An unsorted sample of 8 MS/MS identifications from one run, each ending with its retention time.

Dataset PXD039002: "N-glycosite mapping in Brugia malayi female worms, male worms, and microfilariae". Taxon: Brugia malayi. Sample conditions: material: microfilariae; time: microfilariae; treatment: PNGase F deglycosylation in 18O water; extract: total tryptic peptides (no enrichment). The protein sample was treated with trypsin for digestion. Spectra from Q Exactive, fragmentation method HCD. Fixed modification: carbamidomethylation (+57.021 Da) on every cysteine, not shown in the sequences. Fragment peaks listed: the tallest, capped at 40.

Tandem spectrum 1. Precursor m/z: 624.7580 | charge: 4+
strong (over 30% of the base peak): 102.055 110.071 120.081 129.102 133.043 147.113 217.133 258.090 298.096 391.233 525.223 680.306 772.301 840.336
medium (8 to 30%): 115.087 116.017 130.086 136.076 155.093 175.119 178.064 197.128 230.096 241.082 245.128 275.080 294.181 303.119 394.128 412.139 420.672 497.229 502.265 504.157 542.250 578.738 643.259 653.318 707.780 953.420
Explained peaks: 147.113 (y1) | 294.181 (y2) | 391.233 (y3) | 680.306 (y5) | 840.336 (y6) | 420.672 (y6^2) | 953.420 (y7) | 298.096 (b2) | 412.139 (b3) | 525.223 (b4) | 653.318 (b5) | 578.738 (b9^2) | 643.259 (b10^2) | 707.780 (b11^2) | 772.301 (b12^2) | 129.102 (y1-H2O) | 130.086 (y1-NH3) | 502.265 (y4-H2O) | 394.128 (b3-H2O) | 497.229 (a4) | 217.133 (int(PF-CO)) | 230.096 (int(PC-CO)) | 245.128 (int(PF)) | 258.090 (int(PC)) | 275.080 (int(CN)) | 504.157 (int(PCMD)) | 102.055 (imm. E) | 110.071 (imm. H) | 120.081 (imm. F) | 133.043 (imm. C(cam))
Peptide: HCNLKPCMDEEELCCEPFK
Confidence: high, 99%
Also possible: -
Recorded at 60.6 min

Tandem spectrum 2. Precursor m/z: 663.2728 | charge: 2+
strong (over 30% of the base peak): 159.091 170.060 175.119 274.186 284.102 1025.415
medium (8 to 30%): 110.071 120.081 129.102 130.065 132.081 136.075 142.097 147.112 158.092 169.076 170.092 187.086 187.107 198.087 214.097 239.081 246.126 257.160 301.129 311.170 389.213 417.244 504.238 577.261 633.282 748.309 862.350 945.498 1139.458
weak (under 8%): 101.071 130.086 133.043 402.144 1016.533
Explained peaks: 175.119 (y1) | 274.186 (y2) | 389.213 (y3) | 504.238 (y4) | 633.282 (y5) | 748.309 (y6) | 862.350 (y7) | 1025.415 (y8) | 1139.458 (y9) | 301.129 (b2) | 158.092 (y1-NH3) | 257.160 (y2-NH3) | 284.102 (b2-NH3) | 136.075 (imm. Y) | 159.091 (imm. W)
Peptide: WNYNDEDDVR
Confidence: high, 99%
Also possible: -
Recorded at 45.0 min

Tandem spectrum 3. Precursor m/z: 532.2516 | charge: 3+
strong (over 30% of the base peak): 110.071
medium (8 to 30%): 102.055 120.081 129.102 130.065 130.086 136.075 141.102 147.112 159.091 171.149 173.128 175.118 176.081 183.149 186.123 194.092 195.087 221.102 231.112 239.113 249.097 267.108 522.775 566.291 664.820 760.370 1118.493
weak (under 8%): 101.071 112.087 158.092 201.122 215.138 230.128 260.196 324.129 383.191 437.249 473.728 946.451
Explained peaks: 175.118 (y1) | 437.249 (y3) | 566.291 (y4) | 760.370 (y6) | 946.451 (y7) | 473.728 (y7^2) | 1118.493 (y9) | 664.820 (y11^2) | 267.108 (b2) | 158.092 (y1-NH3) | 249.097 (b2-H2O) | 239.113 (a2) | 195.087 (int(GH)) | 324.129 (int(GHE)) | 383.191 (int(PIGD)) | 102.055 (imm. E) | 110.071 (imm. H) | 112.087 (imm. R-NH3) | 136.075 (imm. Y) | 159.091 (imm. W)
Peptide: HEPIGDWGHEYVR
Confidence: high, 99%
Also possible: -
Recorded at 47.3 min

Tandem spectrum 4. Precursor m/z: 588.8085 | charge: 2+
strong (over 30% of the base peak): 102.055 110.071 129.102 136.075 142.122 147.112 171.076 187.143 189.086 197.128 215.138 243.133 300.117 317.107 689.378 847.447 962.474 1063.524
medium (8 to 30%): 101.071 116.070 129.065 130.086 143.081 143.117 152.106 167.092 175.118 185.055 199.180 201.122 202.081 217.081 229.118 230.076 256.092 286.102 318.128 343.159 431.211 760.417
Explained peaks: 147.112 (y1) | 689.378 (y6) | 760.417 (y7) | 847.447 (y8) | 962.474 (y9) | 1063.524 (y10) | 215.138 (b2) | 129.102 (y1-H2O) | 130.086 (y1-NH3) | 197.128 (b2-H2O) | 187.143 (a2) | 317.107 (int(SND)) | 343.159 (int(NDL))
Peptide: ITDSASNDLLK
Confidence: high, 99%
Also possible: -
Recorded at 43.2 min

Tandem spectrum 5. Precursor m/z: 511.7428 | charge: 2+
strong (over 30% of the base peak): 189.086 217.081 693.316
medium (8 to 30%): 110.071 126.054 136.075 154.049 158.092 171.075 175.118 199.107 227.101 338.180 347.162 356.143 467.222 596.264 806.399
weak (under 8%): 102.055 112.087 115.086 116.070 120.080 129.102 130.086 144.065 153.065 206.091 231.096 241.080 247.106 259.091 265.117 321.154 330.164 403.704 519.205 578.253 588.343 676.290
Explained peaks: 175.118 (y1) | 338.180 (y2) | 467.222 (y3) | 596.264 (y4) | 693.316 (y5) | 347.162 (y5^2) | 806.399 (y6) | 403.704 (y6^2) | 217.081 (b2) | 330.164 (b3) | 158.092 (y1-NH3) | 321.154 (y2-NH3) | 578.253 (y4-H2O) | 676.290 (y5-NH3) | 189.086 (a2) | 199.107 (int(PE-CO)) | 227.101 (int(PE)) | 231.096 (int(EE-CO)) | 241.080 (int(EE-H2O)) | 259.091 (int(EE)) | 356.143 (int(PEE)) | 519.205 (int(PEEY)) | 102.055 (imm. E) | 112.087 (imm. R-NH3) | 136.075 (imm. Y)
Peptide: SEIPEEYR
Confidence: high, 99%
Also possible: -
Recorded at 36.2 min

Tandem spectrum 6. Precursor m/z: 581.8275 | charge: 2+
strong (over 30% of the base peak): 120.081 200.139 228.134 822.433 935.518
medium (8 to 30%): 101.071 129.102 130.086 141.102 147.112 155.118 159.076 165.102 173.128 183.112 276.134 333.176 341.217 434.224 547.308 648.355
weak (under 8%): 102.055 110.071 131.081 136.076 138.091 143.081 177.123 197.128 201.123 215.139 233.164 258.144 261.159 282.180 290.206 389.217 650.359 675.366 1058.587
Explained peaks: 147.112 (y1) | 333.176 (y3) | 434.224 (y4) | 547.308 (y5) | 675.366 (y6) | 822.433 (y7) | 935.518 (y8) | 228.134 (b2) | 341.217 (b3) | 129.102 (y1-H2O) | 130.086 (y1-NH3) | 258.144 (y2-H2O) | 200.139 (a2) | 131.081 (int(TG-CO)) | 159.076 (int(TG)) | 197.128 (int(IT-H2O)) | 215.139 (int(IT)) | 233.164 (int(IF-CO)) | 261.159 (int(IF)) | 276.134 (int(FQ)) | 389.217 (int(IFQ)) | 101.071 (imm. Q) | 102.055 (imm. E) | 120.081 (imm. F)
Peptide: NLIFQITGEK
Confidence: high, 99%
Also possible: -
Recorded at 76.1 min

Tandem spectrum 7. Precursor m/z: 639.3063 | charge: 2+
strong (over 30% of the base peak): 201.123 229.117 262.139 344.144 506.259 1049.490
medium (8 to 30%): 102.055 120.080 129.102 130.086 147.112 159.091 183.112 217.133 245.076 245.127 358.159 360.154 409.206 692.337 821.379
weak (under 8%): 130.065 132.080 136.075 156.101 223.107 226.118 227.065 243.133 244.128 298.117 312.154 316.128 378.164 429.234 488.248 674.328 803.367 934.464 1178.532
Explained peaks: 147.112 (y1) | 262.139 (y2) | 409.206 (y3) | 506.259 (y4) | 692.337 (y5) | 821.379 (y6) | 934.464 (y7) | 1049.490 (y8) | 1178.532 (y9) | 229.117 (b2) | 344.144 (b3) | 129.102 (y1-H2O) | 130.086 (y1-NH3) | 244.128 (y2-H2O) | 488.248 (y4-H2O) | 674.328 (y5-H2O) | 803.367 (y6-H2O) | 201.123 (a2) | 217.133 (int(PF-CO)) | 227.065 (int(ED-H2O)) | 243.133 (int(IE)) | 245.076 (int(ED)) | 245.127 (int(PF)) | 298.117 (int(EW-H2O)) | 316.128 (int(EW)) | 358.159 (int(EDI)) | 360.154 (int(PFD)) | 102.055 (imm. E) | 120.080 (imm. F) | 159.091 (imm. W)
Peptide: VEDIEWPFDK
Confidence: high, 99%
Also possible: -
Recorded at 87.2 min

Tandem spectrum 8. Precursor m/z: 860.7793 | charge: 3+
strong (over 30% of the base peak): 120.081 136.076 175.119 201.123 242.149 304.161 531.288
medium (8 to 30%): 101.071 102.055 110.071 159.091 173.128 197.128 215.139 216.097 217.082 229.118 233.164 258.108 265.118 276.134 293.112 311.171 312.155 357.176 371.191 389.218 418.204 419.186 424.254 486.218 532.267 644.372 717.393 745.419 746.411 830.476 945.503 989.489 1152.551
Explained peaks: 175.119 (y1) | 304.161 (y2) | 418.204 (y3) | 531.288 (y4) | 644.372 (y5) | 745.419 (y6) | 989.489 (y8) | 1152.551 (y9) | 242.149 (b3) | 389.218 (b4) | 717.393 (b7) | 830.476 (b8) | 945.503 (b9) | 101.071 (a2) | 173.128 (int(SL-CO)) | 197.128 (int(TL-H2O)) | 201.123 (int(SL)) | 215.139 (int(TL)) | 216.097 (int(QS)) | 217.082 (int(DT)) | 229.118 (int(ID)) | 258.108 (int(QE)) | 265.118 (int(YE-CO)) | 276.134 (int(FQ)) | 293.112 (int(YE)) | 357.176 (int(DIQ)) | 371.191 (int(IQE)) | 486.218 (int(DIQE)) | 102.055 (imm. E) | 120.081 (imm. F) | 136.076 (imm. Y)
Peptide: GALFQSLIDIQELYEDTLLNER
Confidence: high, 99%
Also possible: -
Recorded at 161.2 min